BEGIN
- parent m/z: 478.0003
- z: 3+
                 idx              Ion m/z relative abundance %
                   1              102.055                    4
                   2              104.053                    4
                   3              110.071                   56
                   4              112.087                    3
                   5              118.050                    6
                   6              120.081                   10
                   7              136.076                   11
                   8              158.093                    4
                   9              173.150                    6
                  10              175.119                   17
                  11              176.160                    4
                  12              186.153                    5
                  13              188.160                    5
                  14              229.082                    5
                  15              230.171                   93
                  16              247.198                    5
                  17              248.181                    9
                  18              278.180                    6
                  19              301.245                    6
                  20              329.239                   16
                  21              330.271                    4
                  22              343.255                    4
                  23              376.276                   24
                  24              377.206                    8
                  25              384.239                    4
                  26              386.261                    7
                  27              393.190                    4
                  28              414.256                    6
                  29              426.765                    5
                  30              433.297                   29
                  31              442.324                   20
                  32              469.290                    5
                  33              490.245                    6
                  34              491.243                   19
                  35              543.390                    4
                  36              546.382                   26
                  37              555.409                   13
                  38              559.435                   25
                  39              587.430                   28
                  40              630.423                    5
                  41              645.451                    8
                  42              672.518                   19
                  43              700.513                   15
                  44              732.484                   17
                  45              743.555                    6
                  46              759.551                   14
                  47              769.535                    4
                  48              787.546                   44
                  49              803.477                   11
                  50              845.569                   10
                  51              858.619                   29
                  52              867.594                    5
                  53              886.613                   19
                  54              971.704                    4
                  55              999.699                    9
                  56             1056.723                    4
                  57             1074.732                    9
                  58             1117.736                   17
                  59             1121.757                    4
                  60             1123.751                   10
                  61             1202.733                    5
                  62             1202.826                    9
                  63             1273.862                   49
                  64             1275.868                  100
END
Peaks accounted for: {"intact tag": 230.17, "y1": 376.28, "y2": 433.30, "y3": 546.38, "a1": 559.44, "b1": 587.43, "y4": 645.45, "a2": 672.52, "b2": 700.51, "y5": 732.48, "a3": 759.55, "b3-18": 769.54, "b3": 787.55, "y6": 845.57, "a4": 858.62, "b4": 886.61, "a5": 971.70, "b5": 999.70, "b6": 1056.72}
ID: [+229.1629]-K[+229.1629]LSVLGK[+229.1629]
Est. probability: 60%
Other possibilities: [+229.1629]-K[+229.1629]ISVLGK[+229.1629] (confidence 40%)
Leucine and isoleucine cannot be told apart here.
Neutral mass: 1430.979 Da

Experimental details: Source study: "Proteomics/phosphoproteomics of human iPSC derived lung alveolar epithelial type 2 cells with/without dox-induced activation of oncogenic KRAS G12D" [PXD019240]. The sample material stems from Homo sapiens. Sample conditions: strain: iPSC line with NKX2-1 GFP and SFTPC tdTomato reporters; material: iPSC-derived alveolar epithelial type 2 cells; genotype: doxycycline-inducible KRAS G12D in AAVS1; extract: whole proteome; tmt mix: doxycycline vs vehicle. The proteins had been digested by trypsin. Spectra were acquired on Q Exactive HF-X. Peaks come from MaxQuant's processed lists, in which most multiply charged fragments are given as 1+.